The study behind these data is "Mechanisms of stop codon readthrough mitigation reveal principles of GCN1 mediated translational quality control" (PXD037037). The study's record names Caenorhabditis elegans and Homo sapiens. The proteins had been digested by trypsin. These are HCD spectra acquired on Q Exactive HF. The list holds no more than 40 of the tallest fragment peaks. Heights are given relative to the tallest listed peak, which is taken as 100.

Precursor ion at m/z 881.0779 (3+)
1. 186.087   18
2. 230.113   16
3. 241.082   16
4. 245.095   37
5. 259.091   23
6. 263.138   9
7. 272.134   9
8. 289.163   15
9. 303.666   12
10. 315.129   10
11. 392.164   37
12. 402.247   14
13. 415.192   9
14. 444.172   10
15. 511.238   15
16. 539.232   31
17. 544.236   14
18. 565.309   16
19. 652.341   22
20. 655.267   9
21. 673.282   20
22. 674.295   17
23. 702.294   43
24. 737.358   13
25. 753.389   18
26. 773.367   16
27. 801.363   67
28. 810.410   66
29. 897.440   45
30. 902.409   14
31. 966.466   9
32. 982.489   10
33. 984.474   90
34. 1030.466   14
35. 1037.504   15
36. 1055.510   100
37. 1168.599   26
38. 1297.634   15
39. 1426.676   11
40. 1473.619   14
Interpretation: PM(ox)FFYVTQGQEEIASSGTSYLNR
P(correct): 98%
Error: -1.8 ppm
Explained intensity: 90%
Backbone bonds with an ion: 19 of 22
Peaks accounted for: 289.163 is y2, 402.247 is y3, 565.309 is y4, 652.341 is y5, 753.389 is y6, 810.410 is y7, 897.440 is y8, 984.474 is y9, 1055.510 is y10, 1168.599 is y11, 1297.634 is y12, 1426.676 is y13, 245.095 is b2, 392.164 is b3, 539.232 is b4, 702.294 is b5, 801.363 is b6, 902.409 is b7, 1030.466 is b8, 272.134 is y2-NH3, 966.466 is y9-H2O, 1037.504 is y10-H2O, 511.238 is a4, 674.295 is a5, 773.367 is a6, 186.087 is internal QG, 230.113 is internal TQ, 241.082 is internal EE-H2O, 259.091 is internal EE, 263.138 is internal YV, 315.129 is internal GQE, 415.192 is internal TQGQ, 444.172 is internal GQEE